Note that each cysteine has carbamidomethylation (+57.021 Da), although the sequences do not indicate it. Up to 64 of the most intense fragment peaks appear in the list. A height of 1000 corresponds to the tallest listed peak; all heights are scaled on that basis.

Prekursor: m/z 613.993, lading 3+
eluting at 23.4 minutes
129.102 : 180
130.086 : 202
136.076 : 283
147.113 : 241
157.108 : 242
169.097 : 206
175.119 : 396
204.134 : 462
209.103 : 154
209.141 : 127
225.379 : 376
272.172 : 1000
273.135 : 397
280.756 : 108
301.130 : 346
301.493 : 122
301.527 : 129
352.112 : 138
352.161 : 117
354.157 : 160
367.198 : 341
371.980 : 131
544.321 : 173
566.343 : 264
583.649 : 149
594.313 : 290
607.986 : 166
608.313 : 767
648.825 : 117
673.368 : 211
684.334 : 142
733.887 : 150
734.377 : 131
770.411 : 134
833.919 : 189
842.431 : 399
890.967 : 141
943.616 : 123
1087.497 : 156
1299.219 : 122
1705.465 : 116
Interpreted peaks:
y1+ +R 175.119
y5+ 544.321
y6+ +E 673.368
y16++ 842.431
b6+ 566.343
b12++ 648.825
b13++ +A 684.334
b14++ +V 733.887
y1-H2O+ 157.108
y9-NH3+ 1087.497
y16-NH3++ 833.919
precursor-H2O+++ 607.986
precursor-NH3+++ 608.313
Putative IDs: {"RPAAAVVACRDEAVAQR": "90%"}
Elemental formula: C75H130N28O24S; Calculated mass: 1838.9533 Da; Share of listed intensity explained: 34%; Backbone bonds with an ion: 7 of 16; Precursor neutral mass: 1838.957 Da

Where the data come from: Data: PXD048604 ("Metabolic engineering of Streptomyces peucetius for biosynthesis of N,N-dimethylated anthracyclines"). The material is from Streptomyces peucetius subsp. caesius. The proteins were cleaved with trypsin. Spectra were recorded on Q Exactive HF using HCD fragmentation.